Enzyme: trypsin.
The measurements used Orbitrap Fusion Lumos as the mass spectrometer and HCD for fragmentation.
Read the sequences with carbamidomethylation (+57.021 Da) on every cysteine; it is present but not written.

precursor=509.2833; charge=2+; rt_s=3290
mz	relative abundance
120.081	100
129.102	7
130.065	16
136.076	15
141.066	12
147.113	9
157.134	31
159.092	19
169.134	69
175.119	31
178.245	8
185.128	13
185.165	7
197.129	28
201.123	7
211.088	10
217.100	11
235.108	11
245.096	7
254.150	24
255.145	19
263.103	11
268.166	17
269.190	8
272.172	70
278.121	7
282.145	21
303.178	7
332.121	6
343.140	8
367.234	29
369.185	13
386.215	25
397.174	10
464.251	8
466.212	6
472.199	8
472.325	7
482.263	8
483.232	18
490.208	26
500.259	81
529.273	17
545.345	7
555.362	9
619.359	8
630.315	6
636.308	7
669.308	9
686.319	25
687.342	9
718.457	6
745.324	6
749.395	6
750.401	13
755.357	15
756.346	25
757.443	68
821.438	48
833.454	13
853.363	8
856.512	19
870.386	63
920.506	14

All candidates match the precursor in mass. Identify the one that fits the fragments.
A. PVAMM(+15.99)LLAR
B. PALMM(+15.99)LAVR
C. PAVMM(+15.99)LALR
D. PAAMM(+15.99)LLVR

A, namely PVAMM(+15.99)LLAR.

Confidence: probable, 95%
Fragment matches:
175.119	y(1)
472.325	y(4)
619.359	y(5)
750.401	y(6)
821.438	y(7)
920.506	y(8)
197.129	b(2)
268.166	b(3)
555.362	y(5)-CH4SO
757.443	y(7)-CH4SO
856.512	y(8)-CH4SO
169.134	a(2)